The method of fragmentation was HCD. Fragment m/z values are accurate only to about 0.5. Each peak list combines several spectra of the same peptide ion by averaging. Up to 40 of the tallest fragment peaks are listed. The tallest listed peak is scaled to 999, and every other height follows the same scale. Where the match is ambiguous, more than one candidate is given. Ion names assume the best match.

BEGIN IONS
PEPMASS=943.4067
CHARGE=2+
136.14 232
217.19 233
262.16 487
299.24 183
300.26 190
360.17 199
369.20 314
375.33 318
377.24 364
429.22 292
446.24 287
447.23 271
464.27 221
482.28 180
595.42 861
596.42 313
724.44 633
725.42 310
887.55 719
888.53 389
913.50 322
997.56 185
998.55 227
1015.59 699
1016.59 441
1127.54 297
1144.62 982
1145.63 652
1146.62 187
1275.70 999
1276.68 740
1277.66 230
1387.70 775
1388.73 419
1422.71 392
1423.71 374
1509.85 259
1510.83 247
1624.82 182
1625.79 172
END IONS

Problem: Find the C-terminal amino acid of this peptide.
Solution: Leucine or isoleucine [L/I].

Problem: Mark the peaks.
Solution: y3 = 375.33, y5 = 595.42, y6 = 724.44, y7 = 887.55, y8 = 1015.59, y9 = 1144.62, y10 = 1275.70, y11 = 1422.71, y12 = 1509.85, y13 = 1624.82, b2 = 262.16, b3 = 377.24, b4 = 464.27, y8-H2O = 997.56, y8-NH3 = 998.55, y9-NH3 = 1127.54, b3-NH3 = 360.17, b4-H2O = 446.24, Imm-Y = 136.14, y5 M+1 = 596.42, y6 M+1 = 725.42, y7 M+1 = 888.53, y8 M+1 = 1016.59, y9 M+1 = 1145.63, y10 M+1 = 1276.68, y11 M+1 = 1423.71, y12 M+1 = 1510.83, y13 M+1 = 1625.79

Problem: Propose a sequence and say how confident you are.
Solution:
- FNDSFMEQYEGYSRL (99%)